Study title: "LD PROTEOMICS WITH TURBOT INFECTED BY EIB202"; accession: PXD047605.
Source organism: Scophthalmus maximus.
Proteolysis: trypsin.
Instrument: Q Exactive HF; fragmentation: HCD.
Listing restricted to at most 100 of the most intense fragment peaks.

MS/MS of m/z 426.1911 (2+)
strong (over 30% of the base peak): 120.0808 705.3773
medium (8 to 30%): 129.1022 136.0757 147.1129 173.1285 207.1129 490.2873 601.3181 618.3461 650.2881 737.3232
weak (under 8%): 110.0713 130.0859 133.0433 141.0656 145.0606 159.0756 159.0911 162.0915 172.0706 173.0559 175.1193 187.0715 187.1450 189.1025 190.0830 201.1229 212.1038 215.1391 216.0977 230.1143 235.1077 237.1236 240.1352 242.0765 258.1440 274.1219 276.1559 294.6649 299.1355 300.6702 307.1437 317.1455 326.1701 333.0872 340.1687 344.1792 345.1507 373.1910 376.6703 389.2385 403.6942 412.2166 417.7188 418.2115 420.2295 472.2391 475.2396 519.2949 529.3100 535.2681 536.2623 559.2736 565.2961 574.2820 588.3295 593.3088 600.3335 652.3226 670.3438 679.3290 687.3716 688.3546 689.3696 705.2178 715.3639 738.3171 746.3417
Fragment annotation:
147.1129 → y1
307.1437 → y2
420.2295 → y3
519.2949 → y4
679.3290 → y5
340.1687 → y5++
173.0559 → b2
333.0872 → b3
129.1022 → y1-H2O
130.0859 → y1-NH3
145.0606 → a2
133.0433 → Imm-C(cam)
Ranking: {"DGC[+57.0215]VLC[+57.0215]K": "very likely, 90%"}
Share of listed intensity explained: 14% | Backbone bonds with an ion: 5 of 6 | Order taken from the database: D1-G2
Another precursor seems to contribute: FSQTLEK (2+, m/z 426.73): b2 235.1077, y2 276.1559, y3 389.2385, y4 490.2873, y5 618.3461, y6 705.3773